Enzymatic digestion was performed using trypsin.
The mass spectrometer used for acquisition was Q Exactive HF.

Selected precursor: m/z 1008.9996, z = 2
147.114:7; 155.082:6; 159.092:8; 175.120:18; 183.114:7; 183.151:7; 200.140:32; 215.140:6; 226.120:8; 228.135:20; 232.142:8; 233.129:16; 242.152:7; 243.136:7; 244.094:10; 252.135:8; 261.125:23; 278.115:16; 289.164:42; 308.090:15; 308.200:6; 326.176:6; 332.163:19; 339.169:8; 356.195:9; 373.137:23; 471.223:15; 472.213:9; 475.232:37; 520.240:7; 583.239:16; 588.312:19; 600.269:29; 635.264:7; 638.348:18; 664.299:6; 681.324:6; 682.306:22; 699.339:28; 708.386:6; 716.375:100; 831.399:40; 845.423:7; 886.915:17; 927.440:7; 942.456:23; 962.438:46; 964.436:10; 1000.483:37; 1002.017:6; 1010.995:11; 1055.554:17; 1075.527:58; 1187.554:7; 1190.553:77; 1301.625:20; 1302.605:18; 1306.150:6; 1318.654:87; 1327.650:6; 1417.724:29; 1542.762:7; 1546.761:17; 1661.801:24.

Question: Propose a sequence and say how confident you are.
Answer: NLQDEVKDLMDQLGEGGR
How sure: highly likely, 90%

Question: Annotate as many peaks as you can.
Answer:
175.12: y1
232.14: y2
289.16: y3
475.23: y5
588.31: y6
716.38: y7
831.40: y8
962.44: y9
1075.53: y10
1190.55: y11
1318.65: y12
1417.72: y13
1546.76: y14
1661.80: y15
228.14: b2
356.20: b3
471.22: b4
600.27: b5
699.34: b6
942.46: b8
1055.55: b9
1301.63: b11
1542.76: b13
886.92: y16-NH3^2
339.17: b3-NH3
583.24: b5-NH3
681.32: b6-H2O
682.31: b6-NH3
200.14: a2
1000.48: prec-NH3^2
242.15: internal-LQ
244.09: internal-QD
373.14: internal-QDE

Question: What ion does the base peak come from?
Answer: That's y7 at m/z 716.375, in other words the last 7 residues (QLGEGGR), charge 1+.

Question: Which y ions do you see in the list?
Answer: y1, y2, y3, y5, y6, y7, y8, y9, y10, y11, y12, y13, y14 and y15.

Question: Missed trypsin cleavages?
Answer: 1 in total, after K7.

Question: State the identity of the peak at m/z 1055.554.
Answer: Peak m/z 1055.554 -> b9: the first 9 residues (NLQDEVKDL), charge 1+.